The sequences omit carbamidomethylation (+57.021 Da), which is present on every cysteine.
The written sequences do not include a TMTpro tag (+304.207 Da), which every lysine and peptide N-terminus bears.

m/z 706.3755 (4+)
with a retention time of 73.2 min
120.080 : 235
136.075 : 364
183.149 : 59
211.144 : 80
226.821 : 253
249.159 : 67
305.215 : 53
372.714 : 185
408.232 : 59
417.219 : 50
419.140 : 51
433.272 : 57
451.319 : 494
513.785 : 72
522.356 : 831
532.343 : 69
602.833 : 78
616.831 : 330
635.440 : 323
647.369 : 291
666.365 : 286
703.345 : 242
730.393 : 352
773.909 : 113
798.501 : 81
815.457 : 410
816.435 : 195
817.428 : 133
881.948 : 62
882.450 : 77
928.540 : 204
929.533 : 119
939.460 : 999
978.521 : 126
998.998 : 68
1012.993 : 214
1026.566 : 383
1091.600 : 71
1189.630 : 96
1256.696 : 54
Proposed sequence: ANQMRPMVVQSSEDFYLAK - confident, 99%
Chemical formula: C112[13C]14H202N28[15N]4O36S2
Mass error: -0.8 ppm
Precursor neutral mass: 2821.473 Da
Annotation:
| m/z | ion |
|---|---|
| 120.080 | immonium F |
| 136.075 | immonium Y |
| 305.215 | intact tag |
| 419.140 | internal SSED |
| 451.319 | y1 |
| 522.356 | y2 |
| 616.831 | b8^2 |
| 635.440 | y3 |
| 666.365 | b9^2 |
| 730.393 | b10^2 |
| 773.909 | b11^2 |
| 798.501 | y4 |
| 817.428 | b12^2 |
| 881.948 | b13^2 |
| 882.450 | b13^2 iso1 |
| 928.540 | y5-NH3 |
| 939.460 | b14^2 |
| 1012.993 | b15^2 |
| 1189.630 | y7 |

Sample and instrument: Cleaved with trypsin. The instrument used was Orbitrap Fusion Lumos.